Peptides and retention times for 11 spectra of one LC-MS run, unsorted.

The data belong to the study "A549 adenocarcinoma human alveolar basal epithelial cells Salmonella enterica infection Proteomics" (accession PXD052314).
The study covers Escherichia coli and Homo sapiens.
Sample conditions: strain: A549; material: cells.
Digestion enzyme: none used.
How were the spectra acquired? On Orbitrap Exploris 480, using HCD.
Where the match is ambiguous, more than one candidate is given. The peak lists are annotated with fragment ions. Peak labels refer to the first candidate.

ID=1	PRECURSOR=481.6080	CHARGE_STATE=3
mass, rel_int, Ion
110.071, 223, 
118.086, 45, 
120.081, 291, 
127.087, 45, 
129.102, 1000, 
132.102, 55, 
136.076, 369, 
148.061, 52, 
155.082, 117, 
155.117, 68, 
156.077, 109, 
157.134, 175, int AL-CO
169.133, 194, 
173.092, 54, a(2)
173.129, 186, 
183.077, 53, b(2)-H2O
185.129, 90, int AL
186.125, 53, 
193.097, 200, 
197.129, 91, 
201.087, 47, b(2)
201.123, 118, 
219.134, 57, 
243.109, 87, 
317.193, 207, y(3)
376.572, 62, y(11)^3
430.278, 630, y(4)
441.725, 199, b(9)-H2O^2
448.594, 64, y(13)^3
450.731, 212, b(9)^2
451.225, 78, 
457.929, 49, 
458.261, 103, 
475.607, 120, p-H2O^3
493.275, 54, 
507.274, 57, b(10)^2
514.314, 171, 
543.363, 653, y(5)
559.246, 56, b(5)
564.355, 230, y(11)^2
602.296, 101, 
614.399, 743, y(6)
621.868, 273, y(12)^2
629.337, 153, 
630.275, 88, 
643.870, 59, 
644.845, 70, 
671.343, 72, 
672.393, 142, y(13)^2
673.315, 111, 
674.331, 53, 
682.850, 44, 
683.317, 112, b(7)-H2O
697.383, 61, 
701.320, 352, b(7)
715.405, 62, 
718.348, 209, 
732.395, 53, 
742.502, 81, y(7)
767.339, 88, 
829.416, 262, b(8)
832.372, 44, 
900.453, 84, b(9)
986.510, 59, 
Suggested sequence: [Acetyl]-GTDSRAAKALLARA
Assignment confidence: 99%
Retention time: 46.0 min

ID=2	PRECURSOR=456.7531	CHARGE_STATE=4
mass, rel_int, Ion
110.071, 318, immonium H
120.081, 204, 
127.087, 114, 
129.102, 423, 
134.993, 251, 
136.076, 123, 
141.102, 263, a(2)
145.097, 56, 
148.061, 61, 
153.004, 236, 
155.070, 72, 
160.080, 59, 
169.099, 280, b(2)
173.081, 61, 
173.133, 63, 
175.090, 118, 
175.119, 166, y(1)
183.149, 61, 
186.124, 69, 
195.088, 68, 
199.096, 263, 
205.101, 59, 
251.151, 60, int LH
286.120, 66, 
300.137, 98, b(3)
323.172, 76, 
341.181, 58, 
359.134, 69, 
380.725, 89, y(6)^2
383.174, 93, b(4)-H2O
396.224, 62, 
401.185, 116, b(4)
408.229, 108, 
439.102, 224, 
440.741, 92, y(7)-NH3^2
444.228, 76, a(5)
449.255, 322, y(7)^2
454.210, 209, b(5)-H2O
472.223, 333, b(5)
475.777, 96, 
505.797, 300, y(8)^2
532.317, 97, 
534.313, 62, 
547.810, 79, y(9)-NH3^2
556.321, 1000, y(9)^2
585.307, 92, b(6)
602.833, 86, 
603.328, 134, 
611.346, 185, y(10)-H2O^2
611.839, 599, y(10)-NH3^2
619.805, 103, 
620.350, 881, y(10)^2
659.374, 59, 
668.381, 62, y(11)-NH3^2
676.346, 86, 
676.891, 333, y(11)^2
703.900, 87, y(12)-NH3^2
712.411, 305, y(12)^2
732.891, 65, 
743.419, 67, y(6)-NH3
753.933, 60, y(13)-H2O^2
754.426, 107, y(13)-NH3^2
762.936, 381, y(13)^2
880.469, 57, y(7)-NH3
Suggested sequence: PAMTALQTLHLRSTQR
Assignment confidence: 99%
Retention time: 46.7 min

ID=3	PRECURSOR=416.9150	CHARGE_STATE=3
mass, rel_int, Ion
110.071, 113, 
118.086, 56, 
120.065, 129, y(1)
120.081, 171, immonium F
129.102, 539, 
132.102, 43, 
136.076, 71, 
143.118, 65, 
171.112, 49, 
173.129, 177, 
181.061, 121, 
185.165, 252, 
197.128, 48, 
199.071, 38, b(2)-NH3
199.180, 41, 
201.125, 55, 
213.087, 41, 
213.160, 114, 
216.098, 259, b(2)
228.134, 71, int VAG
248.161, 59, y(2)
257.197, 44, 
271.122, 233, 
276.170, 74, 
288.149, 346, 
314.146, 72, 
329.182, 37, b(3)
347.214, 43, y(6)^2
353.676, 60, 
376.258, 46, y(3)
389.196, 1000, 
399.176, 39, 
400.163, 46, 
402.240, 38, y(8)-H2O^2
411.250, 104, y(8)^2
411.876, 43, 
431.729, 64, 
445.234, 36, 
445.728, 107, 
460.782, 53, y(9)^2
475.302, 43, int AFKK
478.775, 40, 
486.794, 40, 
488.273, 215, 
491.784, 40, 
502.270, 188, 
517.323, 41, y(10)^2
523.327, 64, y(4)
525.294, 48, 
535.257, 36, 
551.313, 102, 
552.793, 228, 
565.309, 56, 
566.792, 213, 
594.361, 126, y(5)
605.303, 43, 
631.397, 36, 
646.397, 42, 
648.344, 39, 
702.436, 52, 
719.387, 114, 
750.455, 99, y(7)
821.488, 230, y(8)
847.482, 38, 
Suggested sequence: SQLVAGVAFKKT
Assignment confidence: 99%
Retention time: 39.8 min

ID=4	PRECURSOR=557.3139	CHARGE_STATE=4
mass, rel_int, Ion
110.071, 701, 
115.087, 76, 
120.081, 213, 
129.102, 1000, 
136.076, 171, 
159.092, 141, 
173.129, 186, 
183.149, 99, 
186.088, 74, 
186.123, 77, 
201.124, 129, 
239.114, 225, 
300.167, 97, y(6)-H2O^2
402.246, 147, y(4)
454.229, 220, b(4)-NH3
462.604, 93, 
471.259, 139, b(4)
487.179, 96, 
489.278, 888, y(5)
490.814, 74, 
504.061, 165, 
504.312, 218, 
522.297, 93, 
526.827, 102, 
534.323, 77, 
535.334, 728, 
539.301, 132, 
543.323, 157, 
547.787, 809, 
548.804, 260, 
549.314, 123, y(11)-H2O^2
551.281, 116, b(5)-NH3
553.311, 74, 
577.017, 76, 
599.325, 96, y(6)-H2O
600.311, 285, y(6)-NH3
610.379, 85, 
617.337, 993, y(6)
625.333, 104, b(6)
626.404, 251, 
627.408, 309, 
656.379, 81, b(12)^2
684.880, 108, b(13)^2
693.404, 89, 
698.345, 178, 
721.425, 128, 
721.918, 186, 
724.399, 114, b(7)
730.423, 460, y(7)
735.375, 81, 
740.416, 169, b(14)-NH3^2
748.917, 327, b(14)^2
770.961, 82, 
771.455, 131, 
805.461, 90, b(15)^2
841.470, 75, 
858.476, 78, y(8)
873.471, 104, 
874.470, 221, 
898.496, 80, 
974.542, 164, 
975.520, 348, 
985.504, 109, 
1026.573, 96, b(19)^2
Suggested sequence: KDLNPGVKKMSLGQLQSARGV
Assignment confidence: 99%
Retention time: 43.3 min

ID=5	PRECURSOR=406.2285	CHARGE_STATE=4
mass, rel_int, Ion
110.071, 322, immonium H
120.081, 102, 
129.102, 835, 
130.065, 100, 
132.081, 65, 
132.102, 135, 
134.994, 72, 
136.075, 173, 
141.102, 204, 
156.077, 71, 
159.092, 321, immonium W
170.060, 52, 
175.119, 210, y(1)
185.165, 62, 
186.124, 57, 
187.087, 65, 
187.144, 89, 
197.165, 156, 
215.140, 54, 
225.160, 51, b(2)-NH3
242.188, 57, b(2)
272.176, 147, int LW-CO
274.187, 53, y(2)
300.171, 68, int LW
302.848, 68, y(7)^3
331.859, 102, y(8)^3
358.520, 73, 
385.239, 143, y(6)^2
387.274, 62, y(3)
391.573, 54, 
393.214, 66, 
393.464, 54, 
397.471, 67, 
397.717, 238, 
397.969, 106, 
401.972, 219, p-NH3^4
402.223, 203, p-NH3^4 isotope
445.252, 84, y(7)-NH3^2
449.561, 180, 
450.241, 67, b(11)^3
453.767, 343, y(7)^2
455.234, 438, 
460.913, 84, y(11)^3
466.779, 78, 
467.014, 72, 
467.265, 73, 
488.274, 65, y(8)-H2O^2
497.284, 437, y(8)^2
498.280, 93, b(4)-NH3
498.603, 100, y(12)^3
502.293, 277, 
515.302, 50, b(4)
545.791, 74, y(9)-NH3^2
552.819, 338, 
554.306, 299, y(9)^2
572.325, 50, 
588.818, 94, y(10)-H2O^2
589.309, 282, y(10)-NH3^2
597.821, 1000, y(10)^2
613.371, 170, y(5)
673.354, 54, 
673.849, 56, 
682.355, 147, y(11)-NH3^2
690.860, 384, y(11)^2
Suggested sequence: KLWSNSHRPELVR
Assignment confidence: 99%
Retention time: 30.5 min

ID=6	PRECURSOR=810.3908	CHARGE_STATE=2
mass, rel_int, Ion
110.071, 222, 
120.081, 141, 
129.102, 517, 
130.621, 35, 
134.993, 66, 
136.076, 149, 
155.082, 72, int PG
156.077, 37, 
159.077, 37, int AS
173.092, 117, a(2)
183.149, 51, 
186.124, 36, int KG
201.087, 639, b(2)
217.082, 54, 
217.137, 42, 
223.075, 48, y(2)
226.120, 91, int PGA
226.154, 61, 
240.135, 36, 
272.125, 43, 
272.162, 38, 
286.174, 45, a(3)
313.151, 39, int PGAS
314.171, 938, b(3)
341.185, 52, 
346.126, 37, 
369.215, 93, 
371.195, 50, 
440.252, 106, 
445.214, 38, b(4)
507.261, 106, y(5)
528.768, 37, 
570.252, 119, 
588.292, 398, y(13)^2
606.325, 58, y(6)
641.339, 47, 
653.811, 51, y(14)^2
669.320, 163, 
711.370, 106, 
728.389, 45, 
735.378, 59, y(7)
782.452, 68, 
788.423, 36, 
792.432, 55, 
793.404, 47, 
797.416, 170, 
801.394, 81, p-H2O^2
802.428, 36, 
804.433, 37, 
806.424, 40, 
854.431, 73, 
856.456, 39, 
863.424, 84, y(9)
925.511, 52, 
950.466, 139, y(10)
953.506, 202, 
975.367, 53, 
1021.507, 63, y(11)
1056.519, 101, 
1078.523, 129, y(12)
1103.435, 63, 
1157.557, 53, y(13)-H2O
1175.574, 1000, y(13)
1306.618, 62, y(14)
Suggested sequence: AELMPGASGAEVKGVCT
Assignment confidence: 99%
Retention time: 51.4 min

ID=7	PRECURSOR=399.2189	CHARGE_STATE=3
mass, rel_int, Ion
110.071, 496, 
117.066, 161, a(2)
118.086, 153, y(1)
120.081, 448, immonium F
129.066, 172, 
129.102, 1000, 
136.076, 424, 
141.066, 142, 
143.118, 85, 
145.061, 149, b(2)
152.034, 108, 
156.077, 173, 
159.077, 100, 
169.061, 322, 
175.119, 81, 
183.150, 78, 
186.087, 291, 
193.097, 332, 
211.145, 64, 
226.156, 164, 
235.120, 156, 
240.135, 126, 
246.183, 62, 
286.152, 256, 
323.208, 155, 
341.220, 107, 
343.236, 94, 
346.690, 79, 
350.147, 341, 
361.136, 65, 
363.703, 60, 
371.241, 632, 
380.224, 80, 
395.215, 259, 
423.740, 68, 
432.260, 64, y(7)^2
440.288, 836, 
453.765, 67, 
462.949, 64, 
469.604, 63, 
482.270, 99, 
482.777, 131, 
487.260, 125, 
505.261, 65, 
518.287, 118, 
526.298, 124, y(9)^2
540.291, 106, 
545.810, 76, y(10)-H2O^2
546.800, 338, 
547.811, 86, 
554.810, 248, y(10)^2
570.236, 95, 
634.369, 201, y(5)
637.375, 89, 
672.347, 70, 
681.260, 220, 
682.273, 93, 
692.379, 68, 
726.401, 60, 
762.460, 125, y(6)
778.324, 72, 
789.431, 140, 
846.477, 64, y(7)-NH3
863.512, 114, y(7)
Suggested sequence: SGSTTKNRFVV
Assignment confidence: 99%
Likely co-fragmented peptide: GQGYPHDPPKV, charge 3, m/z 398.87; its peaks: b(2) 186.087; y(2) 246.183; y(3) 343.236; y(4) 440.288; y(6) 692.379; y(7) 789.431
Retention time: 27.9 min

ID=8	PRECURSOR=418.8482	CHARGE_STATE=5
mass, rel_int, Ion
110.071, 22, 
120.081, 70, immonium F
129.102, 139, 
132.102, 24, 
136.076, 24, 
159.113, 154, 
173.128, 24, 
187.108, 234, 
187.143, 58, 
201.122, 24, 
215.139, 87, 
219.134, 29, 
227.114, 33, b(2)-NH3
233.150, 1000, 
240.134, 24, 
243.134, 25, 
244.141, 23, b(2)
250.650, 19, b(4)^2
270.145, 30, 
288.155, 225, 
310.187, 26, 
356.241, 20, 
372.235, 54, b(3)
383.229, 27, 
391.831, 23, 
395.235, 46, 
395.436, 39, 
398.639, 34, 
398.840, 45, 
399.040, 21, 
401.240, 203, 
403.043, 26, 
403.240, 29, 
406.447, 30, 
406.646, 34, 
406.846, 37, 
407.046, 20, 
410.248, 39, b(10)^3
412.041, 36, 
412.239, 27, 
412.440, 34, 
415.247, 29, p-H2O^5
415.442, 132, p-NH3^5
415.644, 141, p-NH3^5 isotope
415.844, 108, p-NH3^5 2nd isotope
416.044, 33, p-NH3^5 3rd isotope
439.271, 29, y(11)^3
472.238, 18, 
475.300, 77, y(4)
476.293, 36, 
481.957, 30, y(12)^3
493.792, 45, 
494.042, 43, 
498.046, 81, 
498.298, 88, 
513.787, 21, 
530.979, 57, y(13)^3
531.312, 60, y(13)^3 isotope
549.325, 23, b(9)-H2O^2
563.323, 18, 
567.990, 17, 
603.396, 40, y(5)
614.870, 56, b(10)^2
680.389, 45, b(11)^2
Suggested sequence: SRKQFQLRALMQKARKT
Assignment confidence: 99%
Retention time: 31.6 min

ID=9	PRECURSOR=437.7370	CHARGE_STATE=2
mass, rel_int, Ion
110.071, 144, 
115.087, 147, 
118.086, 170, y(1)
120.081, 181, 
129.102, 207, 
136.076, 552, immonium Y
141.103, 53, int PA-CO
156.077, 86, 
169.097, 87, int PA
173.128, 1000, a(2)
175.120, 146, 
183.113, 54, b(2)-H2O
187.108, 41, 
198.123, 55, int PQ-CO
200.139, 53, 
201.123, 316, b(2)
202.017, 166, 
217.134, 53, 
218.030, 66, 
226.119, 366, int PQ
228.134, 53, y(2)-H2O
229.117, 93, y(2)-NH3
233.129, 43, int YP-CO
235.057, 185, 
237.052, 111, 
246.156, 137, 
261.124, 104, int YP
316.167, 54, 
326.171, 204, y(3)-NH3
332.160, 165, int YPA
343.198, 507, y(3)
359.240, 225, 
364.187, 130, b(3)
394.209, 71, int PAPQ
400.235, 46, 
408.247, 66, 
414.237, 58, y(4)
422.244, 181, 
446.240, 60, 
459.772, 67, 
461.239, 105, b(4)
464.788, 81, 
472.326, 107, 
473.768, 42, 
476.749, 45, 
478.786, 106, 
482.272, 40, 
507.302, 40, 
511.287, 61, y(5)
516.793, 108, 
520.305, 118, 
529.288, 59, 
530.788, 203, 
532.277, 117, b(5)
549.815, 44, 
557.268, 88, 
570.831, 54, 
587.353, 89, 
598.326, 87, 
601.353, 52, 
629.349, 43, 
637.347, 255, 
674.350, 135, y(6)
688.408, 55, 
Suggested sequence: SIYPAPQV
Assignment confidence: 99%
Retention time: 51.2 min

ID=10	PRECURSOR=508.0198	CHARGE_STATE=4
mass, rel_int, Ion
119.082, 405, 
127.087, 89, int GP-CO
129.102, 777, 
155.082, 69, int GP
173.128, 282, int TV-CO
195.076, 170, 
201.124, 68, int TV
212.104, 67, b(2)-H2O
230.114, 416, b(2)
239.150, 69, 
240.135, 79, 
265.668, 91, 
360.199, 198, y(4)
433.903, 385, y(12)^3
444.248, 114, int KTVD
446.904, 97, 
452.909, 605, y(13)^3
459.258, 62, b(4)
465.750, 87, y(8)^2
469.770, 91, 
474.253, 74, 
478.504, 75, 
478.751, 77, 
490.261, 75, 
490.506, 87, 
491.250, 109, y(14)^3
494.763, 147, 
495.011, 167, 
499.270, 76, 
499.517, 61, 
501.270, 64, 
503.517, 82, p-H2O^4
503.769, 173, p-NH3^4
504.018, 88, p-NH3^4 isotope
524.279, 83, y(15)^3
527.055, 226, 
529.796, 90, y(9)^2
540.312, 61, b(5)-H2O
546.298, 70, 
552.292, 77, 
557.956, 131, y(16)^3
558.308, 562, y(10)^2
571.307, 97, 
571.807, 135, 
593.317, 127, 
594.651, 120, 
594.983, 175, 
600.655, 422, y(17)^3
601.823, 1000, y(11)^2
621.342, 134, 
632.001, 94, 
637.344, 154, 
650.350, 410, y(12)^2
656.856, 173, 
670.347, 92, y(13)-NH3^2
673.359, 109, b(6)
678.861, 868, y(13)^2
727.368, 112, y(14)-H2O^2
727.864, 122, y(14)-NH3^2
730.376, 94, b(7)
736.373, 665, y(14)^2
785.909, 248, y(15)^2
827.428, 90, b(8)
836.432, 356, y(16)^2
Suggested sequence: TQKTVDGPSGKLWRDGRGA
Assignment confidence: 99%
Retention time: 28.5 min

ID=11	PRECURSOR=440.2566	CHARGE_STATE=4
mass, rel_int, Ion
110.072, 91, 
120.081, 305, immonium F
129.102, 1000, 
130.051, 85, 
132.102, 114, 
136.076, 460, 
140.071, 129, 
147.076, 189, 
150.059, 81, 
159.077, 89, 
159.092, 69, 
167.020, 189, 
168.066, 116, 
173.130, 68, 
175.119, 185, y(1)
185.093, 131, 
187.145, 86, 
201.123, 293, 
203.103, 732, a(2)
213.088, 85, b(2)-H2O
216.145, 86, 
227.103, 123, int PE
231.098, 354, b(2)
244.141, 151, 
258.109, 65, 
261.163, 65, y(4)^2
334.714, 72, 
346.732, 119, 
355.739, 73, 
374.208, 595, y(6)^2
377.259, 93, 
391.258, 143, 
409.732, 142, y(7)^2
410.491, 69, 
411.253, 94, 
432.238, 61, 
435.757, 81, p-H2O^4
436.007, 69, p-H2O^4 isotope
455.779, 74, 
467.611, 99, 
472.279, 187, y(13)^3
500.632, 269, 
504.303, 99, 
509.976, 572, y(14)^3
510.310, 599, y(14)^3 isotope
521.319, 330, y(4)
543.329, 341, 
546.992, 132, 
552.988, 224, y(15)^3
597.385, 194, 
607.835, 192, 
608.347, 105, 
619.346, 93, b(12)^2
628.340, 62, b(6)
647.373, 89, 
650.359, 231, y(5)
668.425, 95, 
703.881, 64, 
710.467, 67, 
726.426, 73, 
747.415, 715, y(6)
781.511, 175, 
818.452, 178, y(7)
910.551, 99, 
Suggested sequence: TELGRAAKLAPEFAKR
Assignment confidence: 99%
Retention time: 38.4 min